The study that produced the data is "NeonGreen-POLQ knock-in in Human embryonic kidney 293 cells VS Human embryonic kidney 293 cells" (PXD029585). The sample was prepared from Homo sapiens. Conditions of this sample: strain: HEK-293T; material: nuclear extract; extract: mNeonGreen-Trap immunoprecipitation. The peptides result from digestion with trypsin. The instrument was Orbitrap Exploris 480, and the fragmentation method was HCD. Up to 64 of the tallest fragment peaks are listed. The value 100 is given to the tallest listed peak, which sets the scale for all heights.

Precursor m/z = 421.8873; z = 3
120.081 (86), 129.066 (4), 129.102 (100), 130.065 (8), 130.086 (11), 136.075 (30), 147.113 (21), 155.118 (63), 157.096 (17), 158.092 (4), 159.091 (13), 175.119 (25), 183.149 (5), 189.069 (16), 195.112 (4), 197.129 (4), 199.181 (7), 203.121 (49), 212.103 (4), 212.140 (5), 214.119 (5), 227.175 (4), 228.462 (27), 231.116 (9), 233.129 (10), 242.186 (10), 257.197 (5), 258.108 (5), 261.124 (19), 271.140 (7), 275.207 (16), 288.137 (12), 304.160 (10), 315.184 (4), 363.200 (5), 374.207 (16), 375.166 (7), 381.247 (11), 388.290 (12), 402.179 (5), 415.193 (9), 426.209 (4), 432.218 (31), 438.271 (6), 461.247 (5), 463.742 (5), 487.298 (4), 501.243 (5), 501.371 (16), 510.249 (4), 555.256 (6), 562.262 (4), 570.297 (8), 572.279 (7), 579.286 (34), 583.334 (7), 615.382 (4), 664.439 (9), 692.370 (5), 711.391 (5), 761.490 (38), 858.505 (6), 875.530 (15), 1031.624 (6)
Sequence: KWEQIFQER
Estimated probability: 99%
Mods: none; Molecular formula: C58H86N16O16; Calculated monoisotopic mass: 1262.6408 Da; Precursor mass error: -0.6 ppm; Cleavages seen: 6 of 8; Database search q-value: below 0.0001; Species: Homo sapiens; Neutral mass: 1262.640 Da
Marked peaks:
120.081  Imm-F
579.286  y4+
432.218  y3+
175.119  y1+
159.091  Imm-W
304.160  y2+
415.193  y3-NH3+
572.279  b4+
555.256  b4-NH3+
692.370  y5+
426.209  b3-H2O+
158.092  b2++
315.184  b2+
562.262  y4-NH3+
Another precursor seems to contribute: VMGVNPYILKK/3 at m/z 421.25, with y1+ 147.113, b2+ 231.116, y2+ 275.207, b3+ 288.137, y3+ 388.290, y4+ 501.371, y5+ 664.439, y6+ 761.490, y7+ 875.530, y9+ 1031.624